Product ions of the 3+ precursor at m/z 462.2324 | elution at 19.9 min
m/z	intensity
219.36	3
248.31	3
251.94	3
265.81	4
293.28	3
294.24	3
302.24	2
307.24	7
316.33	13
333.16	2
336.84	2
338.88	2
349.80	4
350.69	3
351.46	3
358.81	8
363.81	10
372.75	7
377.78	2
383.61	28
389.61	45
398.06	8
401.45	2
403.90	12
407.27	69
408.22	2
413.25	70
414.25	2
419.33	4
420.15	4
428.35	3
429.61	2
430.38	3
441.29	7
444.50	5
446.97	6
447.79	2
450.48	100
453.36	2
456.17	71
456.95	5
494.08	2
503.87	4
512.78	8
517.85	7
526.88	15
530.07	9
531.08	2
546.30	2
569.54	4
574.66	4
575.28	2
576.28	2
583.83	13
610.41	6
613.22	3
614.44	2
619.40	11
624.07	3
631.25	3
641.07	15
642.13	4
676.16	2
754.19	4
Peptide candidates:
1. [+229.1629]-YHTINGHNAE, 98%
Elemental formula: C57[13C]4H90N17[15N]O19 | Mass error: +1.4 ppm | Explained intensity: 42% | Backbone bonds with an ion: 5 of 9 | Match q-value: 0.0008 | Organism: Homo sapiens | Specificity: one end was not made by the enzyme
Peak annotations: 641.07 = y6, 754.19 = y7, 530.07 = b2, 631.25 = b3, 316.33 = b3²⁺, 583.83 = b8²⁺, 389.61 = b8³⁺, 619.40 = b9²⁺, 413.25 = b9³⁺, 526.88 = b7²⁺ or y5, 456.17 = prec-H2O³⁺, 531.08 = b2+i, 642.13 = y6+i

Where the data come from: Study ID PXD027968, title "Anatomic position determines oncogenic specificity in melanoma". Derived from Homo sapiens. The peptides come from proteins digested with trypsin. Spectra from Orbitrap Fusion Lumos, fragmentation method CID. Fragments were measured at unit resolution, so match them within 0.5 m/z.